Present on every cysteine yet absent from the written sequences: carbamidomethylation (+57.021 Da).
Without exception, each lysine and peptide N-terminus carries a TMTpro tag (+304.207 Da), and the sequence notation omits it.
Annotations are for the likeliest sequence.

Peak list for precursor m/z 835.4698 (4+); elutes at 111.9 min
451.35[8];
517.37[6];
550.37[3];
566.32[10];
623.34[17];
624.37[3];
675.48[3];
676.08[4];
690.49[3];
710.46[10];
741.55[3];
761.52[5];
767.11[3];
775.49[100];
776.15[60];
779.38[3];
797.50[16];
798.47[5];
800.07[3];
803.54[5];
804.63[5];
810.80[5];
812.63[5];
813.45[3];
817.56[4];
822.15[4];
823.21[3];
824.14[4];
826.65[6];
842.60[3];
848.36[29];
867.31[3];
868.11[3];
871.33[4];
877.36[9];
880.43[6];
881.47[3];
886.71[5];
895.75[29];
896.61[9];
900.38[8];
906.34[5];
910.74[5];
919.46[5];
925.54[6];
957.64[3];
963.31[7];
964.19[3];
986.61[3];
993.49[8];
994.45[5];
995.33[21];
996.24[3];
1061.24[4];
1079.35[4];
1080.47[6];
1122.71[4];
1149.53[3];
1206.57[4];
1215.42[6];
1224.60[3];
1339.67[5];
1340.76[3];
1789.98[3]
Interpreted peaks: 451.35 (y1 +K); 566.32 (y2 +D); 623.34 (y3 +G); 710.46 (y4 +S); 797.50 (y5 +S); 676.08 (y11(2+)); 1789.98 (y16); 895.75 (y16(2+)); 690.49 (b4); 824.14 (b10(2+)); 995.33 (b14(2+)); 1079.35 (b16(2+) +PA); 1122.71 (b17(2+) +S); 1215.42 (b19(2+) +GQ); 624.37 (y3 13C); 798.47 (y5 13C)
Match: QGSLINSLKPSGPTPASGQLSSGDK (prob. 0.99)
Modifications: only the fixed ones
Molecular formula: C126[13C]21H247N33[15N]6O47
Mass error: -4.9 ppm
Share of listed intensity explained: 27%
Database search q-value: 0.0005
Organism: Homo sapiens
Observed mass: 3337.850 Da
Stretches of unproven order: Q1-L4, I5-K9, S11-T14, P15-A16, G18-Q19

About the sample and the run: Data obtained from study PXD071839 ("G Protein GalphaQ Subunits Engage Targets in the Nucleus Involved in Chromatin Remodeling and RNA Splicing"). The sample was prepared from Homo sapiens. Recorded for this sample: strain: HEK293A; material: cells; extract: streptavidin pulldown of biotinylated proteins; multiplexed conditions: Galphaq(Q209L)-TurboID, Galphaq(wild type)-TurboID, TurboID-CaaX control. The peptides come from proteins digested with trypsin. Mass spectrometer: Orbitrap Fusion. Fragmentation method: CID. Low-resolution MS/MS; allow 0.5 m/z on fragment masses.